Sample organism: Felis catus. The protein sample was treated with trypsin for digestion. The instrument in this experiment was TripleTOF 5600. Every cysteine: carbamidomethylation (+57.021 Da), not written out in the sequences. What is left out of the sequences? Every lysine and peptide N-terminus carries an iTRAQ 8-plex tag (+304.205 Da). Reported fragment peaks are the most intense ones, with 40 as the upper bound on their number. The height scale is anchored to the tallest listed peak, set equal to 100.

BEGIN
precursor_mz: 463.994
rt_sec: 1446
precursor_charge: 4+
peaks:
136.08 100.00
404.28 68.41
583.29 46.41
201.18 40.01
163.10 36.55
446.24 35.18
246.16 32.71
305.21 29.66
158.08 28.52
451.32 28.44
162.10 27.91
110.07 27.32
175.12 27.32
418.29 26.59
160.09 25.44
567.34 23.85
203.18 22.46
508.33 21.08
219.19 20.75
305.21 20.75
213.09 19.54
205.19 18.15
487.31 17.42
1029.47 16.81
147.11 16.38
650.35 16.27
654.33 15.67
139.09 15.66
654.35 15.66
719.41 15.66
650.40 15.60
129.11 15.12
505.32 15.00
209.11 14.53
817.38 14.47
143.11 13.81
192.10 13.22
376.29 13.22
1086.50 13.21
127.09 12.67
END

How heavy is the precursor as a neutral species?
1851.947 Da, obtained as 4 × (m/z − 1.00728).

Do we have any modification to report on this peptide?
No modification to report.

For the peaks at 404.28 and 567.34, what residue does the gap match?
Observed difference: 163.06. Matching residue: tyrosine (Y). Residue mass: 163.06.

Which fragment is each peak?
- y1 +R, 175.12
- y2 +A, 246.16
- y4 +AE, 446.24
- y5 +H, 583.29
- y6 +A, 654.33
- y7 +Y, 817.38
- y9 +PD, 1029.47
- y10 +G, 1086.50
- b1 +V, 404.28
- b2 +Y, 567.34
- a1, 376.29
- immonium H, 110.07
- immonium Y, 136.08
- whole tag, 305.21

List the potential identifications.
VYTVGPDYAHAEAR
Chance of being right: 0.90

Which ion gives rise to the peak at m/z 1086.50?
Peak m/z 1086.50 -> y10: the last 10 residues (GPDYAHAEAR), charge 1+.

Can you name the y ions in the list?
y1, y2, y4, y5, y6, y7, y9 and y10.

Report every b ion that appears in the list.
b1 and b2.

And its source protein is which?
Inositol hexakisphosphate and diphosphoinositol-pentakisphosphate kinase (PPIP5K1, A0ABI7Z4L5), residues 260 to 273; the same sequence is also encoded elsewhere (other genes: 1).